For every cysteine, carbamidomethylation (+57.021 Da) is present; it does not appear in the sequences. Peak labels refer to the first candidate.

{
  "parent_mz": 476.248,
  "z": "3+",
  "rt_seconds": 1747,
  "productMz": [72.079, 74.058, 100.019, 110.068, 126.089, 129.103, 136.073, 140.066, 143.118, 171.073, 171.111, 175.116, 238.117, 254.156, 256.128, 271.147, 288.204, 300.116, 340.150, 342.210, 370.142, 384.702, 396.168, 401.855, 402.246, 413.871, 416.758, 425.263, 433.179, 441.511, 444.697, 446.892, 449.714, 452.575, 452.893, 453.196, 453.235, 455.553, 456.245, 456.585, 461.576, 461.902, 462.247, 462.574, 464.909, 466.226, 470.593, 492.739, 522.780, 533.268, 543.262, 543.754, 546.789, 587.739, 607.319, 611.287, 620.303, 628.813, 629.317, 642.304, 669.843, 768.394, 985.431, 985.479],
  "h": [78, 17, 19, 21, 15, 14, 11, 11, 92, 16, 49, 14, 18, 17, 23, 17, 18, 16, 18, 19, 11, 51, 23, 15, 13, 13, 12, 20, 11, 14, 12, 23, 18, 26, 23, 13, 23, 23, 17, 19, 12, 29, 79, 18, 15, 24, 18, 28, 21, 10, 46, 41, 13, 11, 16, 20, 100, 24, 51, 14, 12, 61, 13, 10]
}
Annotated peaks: Imm-V = 72.079, a2+ = 143.118, b2+ = 171.111, y1+ = 175.116, y2+ = 288.204, b3+ = 342.210, y6++ = 384.702, y3+ = 425.263, y8++ = 492.739, y9++ = 543.262, y10-NH3++ = 620.303, y10++ = 628.813, b6-NH3+ = 642.304, y11-NH3++ = 669.843, y6+ = 768.394, b9-NH3+ = 985.431
Top hit: AVK(+43.01)TSEEVDHIR
Match probability: 0.90
Mods: carbamylation on K3 | Formula: C59H99N19O22 | Theoretical neutral mass: 1425.7212 Da | Matched intensity: 41% | Bond coverage: 7 of 11 | Protein: Aminopeptidase P family protein (pepQ, I3R4C8) | Protein positions: 143-154 | Taxon: Haloferax mediterranei | Measured neutral mass: 1425.722 Da

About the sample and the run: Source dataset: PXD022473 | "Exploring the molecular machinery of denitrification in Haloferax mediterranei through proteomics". Origin (species): Haloferax mediterranei ATCC 33500. Sample details: strain: R-4 (ATCC 33500); material: membrane fraction (detergent micelles); genotype: wild type; treatment: anaerobic with 50 mM nitrate (denitrifying); time: 6 days anaerobic incubation; medium: 20% salt water with 0.5% yeast extract; extract: Triton X-100 solubilised membrane proteins; method: reversed-phase peptide LC, positive ESI QTOF, Auto MS/MS. The protein sample was treated with trypsin for digestion. Fragment ions were generated by CID.